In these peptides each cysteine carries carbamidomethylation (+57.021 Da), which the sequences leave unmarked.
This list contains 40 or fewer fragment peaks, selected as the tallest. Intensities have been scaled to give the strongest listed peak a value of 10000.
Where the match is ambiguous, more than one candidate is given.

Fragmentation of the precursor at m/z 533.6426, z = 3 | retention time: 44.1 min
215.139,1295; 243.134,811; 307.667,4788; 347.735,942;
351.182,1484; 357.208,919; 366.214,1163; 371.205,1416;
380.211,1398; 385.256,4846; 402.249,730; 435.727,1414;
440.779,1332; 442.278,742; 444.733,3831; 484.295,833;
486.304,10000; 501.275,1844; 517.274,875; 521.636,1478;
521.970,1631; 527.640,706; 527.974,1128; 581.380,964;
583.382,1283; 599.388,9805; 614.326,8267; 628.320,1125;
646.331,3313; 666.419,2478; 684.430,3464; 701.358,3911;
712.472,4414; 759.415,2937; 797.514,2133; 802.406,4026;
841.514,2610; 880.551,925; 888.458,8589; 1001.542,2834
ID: KLDLLTITSPDNLR, 0.99
Modifications: none; Mass error: +1.3 ppm; Matched intensity: 35%; Backbone bonds with an ion: 7 of 13; Observed mass: 1597.906 Da; Order not fixed by the main ion series: K1-L5, N12-R14
Fragment annotation:
402.249 → y3
517.274 → y4
614.326 → y5
307.667 → y5(2+)
701.358 → y6
351.182 → y6(2+)
802.406 → y7
583.382 → b5
684.430 → b6
797.514 → b7
666.419 → b6-H2O
880.551 → b8-H2O
440.779 → b8-H2O(2+)
484.295 → b9-H2O(2+)
527.640 → precursor-H2O(3+)
527.974 → precursor-H2O(3+) M+1
Further peaks fit a co-eluting peptide: FRSPGTLEILTPLR, charge 3, m/z 533.98; its peaks: y3 385.256, y4 486.304, y5 599.388, b6 646.331, y6 712.472, b7 759.415, y7 841.514, b8 888.458, b9 1001.542

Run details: The sample: run type: standard. MS/MS fragmentation: HCD. Source: synthetic peptides.